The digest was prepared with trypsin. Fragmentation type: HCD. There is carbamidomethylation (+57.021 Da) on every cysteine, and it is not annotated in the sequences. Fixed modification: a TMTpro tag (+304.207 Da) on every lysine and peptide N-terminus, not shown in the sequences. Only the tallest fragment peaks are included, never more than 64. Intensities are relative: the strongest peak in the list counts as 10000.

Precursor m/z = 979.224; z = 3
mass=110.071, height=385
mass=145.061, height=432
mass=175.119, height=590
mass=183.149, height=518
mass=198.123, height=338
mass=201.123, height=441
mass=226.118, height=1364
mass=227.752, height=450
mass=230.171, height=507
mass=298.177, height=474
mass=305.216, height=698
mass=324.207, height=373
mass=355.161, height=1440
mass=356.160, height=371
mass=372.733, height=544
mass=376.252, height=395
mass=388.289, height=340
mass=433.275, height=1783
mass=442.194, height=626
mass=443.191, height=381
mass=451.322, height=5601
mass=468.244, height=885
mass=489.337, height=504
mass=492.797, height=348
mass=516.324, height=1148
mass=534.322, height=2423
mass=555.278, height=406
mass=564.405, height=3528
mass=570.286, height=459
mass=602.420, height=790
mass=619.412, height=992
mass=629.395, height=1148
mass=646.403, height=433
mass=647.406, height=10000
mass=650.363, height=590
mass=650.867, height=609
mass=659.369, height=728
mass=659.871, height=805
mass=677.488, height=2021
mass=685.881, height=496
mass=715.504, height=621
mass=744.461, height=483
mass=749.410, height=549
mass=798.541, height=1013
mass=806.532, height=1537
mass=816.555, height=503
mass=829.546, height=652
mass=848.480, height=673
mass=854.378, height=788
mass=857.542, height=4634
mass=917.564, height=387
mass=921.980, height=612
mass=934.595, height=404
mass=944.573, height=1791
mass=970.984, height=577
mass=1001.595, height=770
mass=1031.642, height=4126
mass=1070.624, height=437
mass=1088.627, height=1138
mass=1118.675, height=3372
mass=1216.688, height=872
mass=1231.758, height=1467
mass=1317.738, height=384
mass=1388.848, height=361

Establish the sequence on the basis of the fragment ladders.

The neutral mass of the precursor (m/z 979.224, 3+) is 2934.650 Da.

For the y series, read from the C-terminus and start from water plus a proton (19.018):
y1 451.322: +432.304 = K(+304.21)
y2 564.405: +113.083 = L/I
y3 677.488: +113.083 = L/I
y4 806.532: +129.044 = E
y5 934.595: +128.063 = Q
y6 1031.642: +97.047 = P
y7 1118.675: +87.033 = S
y8 1231.758: +113.083 = L/I
Difference between MH+ and the last y ion: 1703.90 = an unread stretch

b ions: N-terminus first, starting mass one proton (1.007):
b1 433.275: +432.268 = Q with the terminal +304.21
b2 534.322: +101.047 = T
b3 647.406: +113.084 = L/I
b4 744.461: +97.055 = P
b5 857.542: +113.081 = L/I
b6 944.573: +87.031 = S
b7 1001.595: +57.022 = G
b8 1088.627: +87.032 = S
b9 1216.688: +128.061 = Q
b10 1317.738: +101.050 = T

Joining the ladders at b 1317.738 and y 1231.758: 387.17 = an unread stretch

Together the steps give QTLPLSGSQT[387.17]LSPQELLK, with each open stretch written as its mass. L stands for leucine or isoleucine, which have the same mass.

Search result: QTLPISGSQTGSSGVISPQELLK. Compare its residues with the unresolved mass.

387.17: GSSGV, 387.175 by calculation
Total: 2934.652 Da calculated, 2934.650 Da from the precursor.

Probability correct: 99%
Identified fragments:
- 145.061: internal SG
- 198.123: internal PQ-CO
- 201.123: internal IS
- 226.118: internal PQ
- 298.177: internal PIS
- 305.216: whole tag
- 355.161: internal PQE
- 433.275: b1
- 442.194: internal SPQE
- 451.322: y1
- 468.244: internal PQEL
- 516.324: y6++
- 534.322: b2
- 564.405: y2
- 570.286: internal PISGSQ
- 619.412: a3
- 629.395: b3-H2O
- 647.406: b3
- 677.488: y3
- 744.461: b4
- 806.532: y4
- 829.546: a5
- 857.542: b5
- 917.564: y5-NH3
- 934.595: y5
- 944.573: b6
- 1001.595: b7
- 1031.642: y6
- 1070.624: b8-H2O
- 1088.627: b8
- 1118.675: y7
- 1216.688: b9
- 1231.758: y8
- 1317.738: b10